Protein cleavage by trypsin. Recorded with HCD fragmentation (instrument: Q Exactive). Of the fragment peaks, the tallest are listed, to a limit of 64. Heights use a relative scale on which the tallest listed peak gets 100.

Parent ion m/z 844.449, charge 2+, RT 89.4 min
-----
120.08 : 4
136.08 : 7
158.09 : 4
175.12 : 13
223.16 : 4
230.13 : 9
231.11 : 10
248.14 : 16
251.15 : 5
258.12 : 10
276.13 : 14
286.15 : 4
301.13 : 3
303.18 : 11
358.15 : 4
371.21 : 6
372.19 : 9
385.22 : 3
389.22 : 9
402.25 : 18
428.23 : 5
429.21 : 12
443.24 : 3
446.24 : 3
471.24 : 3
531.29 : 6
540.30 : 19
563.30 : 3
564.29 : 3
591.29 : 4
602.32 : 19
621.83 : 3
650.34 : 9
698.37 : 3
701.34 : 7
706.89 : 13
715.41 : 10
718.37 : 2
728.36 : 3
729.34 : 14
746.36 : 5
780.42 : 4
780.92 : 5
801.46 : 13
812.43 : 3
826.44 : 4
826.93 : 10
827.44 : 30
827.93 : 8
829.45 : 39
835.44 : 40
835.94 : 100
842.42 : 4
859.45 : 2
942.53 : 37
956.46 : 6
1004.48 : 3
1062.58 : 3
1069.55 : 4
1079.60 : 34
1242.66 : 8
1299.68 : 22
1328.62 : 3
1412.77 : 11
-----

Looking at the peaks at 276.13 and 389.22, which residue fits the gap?
The gap is 113.09, which matches leucine or isoleucine (L/I), residue mass 113.08.

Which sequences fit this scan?
#1 QFLGYHLNIAEVGAR, probability 99%

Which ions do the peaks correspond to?
ion	m/z
immonium F	120.08
immonium Y	136.08
y1-NH3	158.09
y1	175.12
internal HL-CO	223.16
a2	248.14
internal HL	251.15
b2-H2O	258.12
b2	276.13
y3-NH3	286.15
internal YH	301.13
y3	303.18
internal GYH	358.15
b3-H2O	371.21
b3-NH3	372.19
y4-NH3	385.22
b3	389.22
y4	402.25
b4-H2O	428.23
b4-NH3	429.21
b4	446.24
internal LGYH	471.24
y5	531.29
y10²⁺	540.30
b5-H2O	591.29
y6	602.32
y11²⁺	621.83
y12²⁺	650.34
y13²⁺	706.89
y7	715.41
a6	718.37
b6-H2O	728.36
b6-NH3	729.34
b6	746.36
y14²⁺	780.42
y14²⁺ iso1	780.92
y8	829.45
precursor-H2O²⁺	835.44
precursor-NH3²⁺	835.94
b7-NH3	842.42
b7	859.45
y9	942.53
b8-NH3	956.46
b9-NH3	1069.55
y10	1079.60
y11	1242.66
y12	1299.68
y13	1412.77